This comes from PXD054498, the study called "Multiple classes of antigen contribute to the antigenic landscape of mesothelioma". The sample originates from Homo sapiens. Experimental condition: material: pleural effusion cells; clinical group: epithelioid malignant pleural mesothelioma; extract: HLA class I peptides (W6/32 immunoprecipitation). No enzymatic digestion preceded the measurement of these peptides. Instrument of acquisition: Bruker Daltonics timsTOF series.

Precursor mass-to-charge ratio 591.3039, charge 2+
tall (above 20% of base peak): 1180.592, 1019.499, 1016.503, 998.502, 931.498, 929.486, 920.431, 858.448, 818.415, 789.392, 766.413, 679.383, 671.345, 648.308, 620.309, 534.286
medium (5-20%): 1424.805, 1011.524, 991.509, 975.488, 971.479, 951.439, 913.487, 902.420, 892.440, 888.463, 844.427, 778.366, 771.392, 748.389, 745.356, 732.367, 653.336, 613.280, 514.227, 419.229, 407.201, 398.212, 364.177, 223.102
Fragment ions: 534.286 = y5, 671.345 = y6 +H, 818.415 = y7 +F, 931.498 = y8 +L, 364.177 = b3 +SYL, 648.308 = b5 +FH, 745.356 = b6 +P, 858.448 = b7 +I, 929.486 = b8 +A, 1016.503 = b9 +S, 419.229 = y4-H2O, 653.336 = y6-H2O, 913.487 = y8-H2O, 998.502 = b9-H2O, 223.102 = a2, 620.309 = a5, 398.212 = int(LFH)
Hits:
1) SYLFHPIASF, 0.99
Modified residues: none
Formula: C59H80N12O14
Monoisotopic mass: 1180.5917 Da
Share of listed intensity explained: 46%
Backbone bonds with an ion: 8 of 9
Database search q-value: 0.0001
Species: Homo sapiens
Precursor neutral mass: 1180.593 Da
Order not fixed by the main ion series: S1-Y2